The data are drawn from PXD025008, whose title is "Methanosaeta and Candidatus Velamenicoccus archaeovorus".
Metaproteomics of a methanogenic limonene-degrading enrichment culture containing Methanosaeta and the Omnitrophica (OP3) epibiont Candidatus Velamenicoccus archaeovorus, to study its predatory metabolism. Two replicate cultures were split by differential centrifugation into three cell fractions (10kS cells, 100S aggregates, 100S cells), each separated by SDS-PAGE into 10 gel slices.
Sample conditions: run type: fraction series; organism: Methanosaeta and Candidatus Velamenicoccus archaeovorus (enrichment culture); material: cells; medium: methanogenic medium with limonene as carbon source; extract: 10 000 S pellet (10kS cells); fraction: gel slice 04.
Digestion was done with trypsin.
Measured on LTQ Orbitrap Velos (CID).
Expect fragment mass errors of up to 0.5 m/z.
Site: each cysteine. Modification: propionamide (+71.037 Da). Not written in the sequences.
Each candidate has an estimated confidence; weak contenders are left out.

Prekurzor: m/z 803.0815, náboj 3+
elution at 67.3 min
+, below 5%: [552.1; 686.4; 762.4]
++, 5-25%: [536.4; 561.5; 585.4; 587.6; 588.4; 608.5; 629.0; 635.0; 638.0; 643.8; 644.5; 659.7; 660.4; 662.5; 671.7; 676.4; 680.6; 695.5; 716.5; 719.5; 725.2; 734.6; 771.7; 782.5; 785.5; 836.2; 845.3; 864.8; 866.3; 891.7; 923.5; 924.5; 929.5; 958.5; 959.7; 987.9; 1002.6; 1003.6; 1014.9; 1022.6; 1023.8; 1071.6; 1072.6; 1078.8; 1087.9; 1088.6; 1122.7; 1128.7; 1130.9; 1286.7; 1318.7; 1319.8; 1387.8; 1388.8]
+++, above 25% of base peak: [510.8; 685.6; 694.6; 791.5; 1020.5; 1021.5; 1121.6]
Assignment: VRSEIMELLGSATPGFGTQAQSK, secure, 99%
Molecular formula: C103H171N29O35S | Monoisotopic mass: 2406.2213 Da | Intensity explained: 68% | Observed mass: 2406.223 Da | Stretches of unproven order: V1-I5, M6-L8, T18-A20, S22-K23
Labelled peaks: 510.8 (y10++), 536.4 (b9++), 561.5 (y11++ or y5), 585.4 (b5), 608.5 (b11++), 635.0 (b12-H2O++), 643.8 (b12++), 662.5 (y6), 685.6 (b13-H2O++), 694.6 (b13++), 719.5 (y7), 762.4 (b15-H2O++), 771.7 (b15++), 836.2 (b16-H2O++), 845.3 (b16++), 923.5 (y9), 924.5 (y9 isotope), 958.5 (b8), 959.7 (b8 isotope), 1002.6 (y10-H2O), 1020.5 (y10), 1021.5 (y10 isotope), 1023.8 (b20++), 1071.6 (b9), 1072.6 (b9 isotope), 1078.8 (b21-H2O++), 1087.9 (b21++), 1121.6 (y11), 1122.7 (y11 isotope), 1128.7 (b10), 1286.7 (b12), 1318.7 (y14-H2O), 1319.8 (y14-H2O isotope), 1387.8 (b13), 1388.8 (b13 isotope)